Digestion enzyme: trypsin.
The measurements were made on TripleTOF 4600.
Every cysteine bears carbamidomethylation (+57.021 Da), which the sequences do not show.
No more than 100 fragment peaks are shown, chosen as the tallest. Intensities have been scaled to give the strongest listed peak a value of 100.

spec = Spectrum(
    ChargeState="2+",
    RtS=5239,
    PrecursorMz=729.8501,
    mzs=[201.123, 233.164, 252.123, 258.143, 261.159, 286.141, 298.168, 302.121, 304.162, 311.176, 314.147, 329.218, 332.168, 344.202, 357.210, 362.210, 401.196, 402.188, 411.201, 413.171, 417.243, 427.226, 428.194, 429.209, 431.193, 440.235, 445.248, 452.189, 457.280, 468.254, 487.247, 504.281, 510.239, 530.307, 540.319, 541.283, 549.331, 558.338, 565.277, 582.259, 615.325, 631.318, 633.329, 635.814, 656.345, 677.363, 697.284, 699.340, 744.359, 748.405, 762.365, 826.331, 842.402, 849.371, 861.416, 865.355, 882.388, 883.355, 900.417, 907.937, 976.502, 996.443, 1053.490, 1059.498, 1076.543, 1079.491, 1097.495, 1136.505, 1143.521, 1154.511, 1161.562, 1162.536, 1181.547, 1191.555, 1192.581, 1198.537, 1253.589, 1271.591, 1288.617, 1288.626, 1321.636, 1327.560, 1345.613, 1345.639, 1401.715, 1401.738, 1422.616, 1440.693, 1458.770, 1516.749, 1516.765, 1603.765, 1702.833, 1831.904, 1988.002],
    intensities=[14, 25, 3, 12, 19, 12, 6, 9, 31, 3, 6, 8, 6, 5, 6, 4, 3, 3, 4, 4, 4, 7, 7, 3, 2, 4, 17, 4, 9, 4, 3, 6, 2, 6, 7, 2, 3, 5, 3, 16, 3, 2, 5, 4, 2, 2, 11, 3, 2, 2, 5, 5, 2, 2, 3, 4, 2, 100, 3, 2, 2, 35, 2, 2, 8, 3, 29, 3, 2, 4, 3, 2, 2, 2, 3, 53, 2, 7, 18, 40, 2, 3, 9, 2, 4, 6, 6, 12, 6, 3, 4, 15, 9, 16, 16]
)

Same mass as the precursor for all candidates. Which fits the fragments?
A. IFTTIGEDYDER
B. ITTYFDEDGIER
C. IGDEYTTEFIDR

Candidate A.

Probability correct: 99%
Interpreted peaks: 883.36 y7, 1198.54 y10, 996.44 y8, 304.16 y2, 1097.50 y9, 233.16 a2, 261.16 b2, 445.25 b4-18, 582.26 y4, 697.28 y5, 1345.61 y11, 826.33 y6, 344.20 b3-18, 558.34 b5-18, 362.21 b3, 865.36 y7-18, 1079.49 y9-18, 1327.56 y11-18